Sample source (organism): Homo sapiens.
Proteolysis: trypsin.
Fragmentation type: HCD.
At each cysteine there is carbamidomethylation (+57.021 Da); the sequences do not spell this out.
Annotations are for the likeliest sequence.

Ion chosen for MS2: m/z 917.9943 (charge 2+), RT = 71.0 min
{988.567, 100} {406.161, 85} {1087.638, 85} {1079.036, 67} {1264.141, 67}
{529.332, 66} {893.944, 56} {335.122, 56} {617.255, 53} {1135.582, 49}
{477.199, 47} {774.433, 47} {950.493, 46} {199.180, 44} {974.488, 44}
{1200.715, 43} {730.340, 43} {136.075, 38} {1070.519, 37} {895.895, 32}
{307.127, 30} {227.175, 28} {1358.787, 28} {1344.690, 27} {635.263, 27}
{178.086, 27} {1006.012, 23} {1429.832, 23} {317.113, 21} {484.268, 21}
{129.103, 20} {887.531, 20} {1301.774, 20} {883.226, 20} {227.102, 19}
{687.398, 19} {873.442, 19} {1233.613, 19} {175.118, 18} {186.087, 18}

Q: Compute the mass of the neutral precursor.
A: From (m/z − 1.00728) × 2 we get 1833.974 Da.

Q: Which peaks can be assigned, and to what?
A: {"y1-18": 129.103, "Y immonium": 136.075, "a1": 178.086, "a2": 307.127, "b2-18": 317.113, "b2": 335.122, "b3": 406.161, "b4": 477.199, "y5": 529.332, "b6-18": 617.255, "b6": 635.263, "y7": 687.398, "b7-18": 730.340, "y8": 774.433, "y9": 887.531, "y10": 988.567, "y11": 1087.638, "y12": 1200.715, "y13": 1301.774, "y14": 1358.787, "y15": 1429.832}

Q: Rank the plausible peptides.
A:
1. [Acetyl]-YEAAGTLVTLSSAPTAIK, probability 99%

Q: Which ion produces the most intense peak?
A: What appears at m/z 988.567 is y10, namely the last 10 residues (TLSSAPTAIK), charge 1+.

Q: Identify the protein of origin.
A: Coatomer subunit beta (COPB1, P53618), residues 262 to 279.

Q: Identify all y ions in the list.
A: y5, y7, y8, y9, y10, y11, y12, y13, y14 and y15.

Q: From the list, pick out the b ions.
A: b2, b3, b4 and b6.